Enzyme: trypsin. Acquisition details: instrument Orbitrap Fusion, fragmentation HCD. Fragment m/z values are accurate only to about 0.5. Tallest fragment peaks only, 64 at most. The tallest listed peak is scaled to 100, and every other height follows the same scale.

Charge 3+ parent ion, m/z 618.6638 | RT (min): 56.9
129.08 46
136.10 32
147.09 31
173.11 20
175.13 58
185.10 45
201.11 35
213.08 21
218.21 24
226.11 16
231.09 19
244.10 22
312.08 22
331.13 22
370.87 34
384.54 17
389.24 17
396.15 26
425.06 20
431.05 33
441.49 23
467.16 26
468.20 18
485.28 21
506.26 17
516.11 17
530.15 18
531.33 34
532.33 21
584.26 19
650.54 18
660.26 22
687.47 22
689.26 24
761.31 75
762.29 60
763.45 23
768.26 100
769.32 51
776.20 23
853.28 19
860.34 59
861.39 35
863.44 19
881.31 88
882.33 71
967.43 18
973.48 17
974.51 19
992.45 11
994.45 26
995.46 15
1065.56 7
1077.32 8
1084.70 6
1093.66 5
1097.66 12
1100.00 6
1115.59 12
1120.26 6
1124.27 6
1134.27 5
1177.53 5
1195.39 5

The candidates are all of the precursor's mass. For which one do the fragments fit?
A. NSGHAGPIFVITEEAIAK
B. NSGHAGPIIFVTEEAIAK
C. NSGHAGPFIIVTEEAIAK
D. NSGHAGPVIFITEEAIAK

Option C. Matched ions (b and y): 14 for A, 14 for B, 18 for C and 11 for D.

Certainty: firm
Peaks accounted for:
129.08	y1-H2O
147.09	y1
201.11	y2-NH3
218.21	y2
231.09	a3
331.13	y3
384.54	b8^2
396.15	b4
441.49	b9^2
467.16	b5
506.26	b6-H2O
531.33	y5
660.26	y6
761.31	y7
768.26	b8
769.32	b8 isotope
860.34	y8
861.39	y8 isotope
881.31	b9
973.48	y9
994.45	b10
995.46	b10 isotope
1065.56	a11
1093.66	b11
1177.53	b12-NH3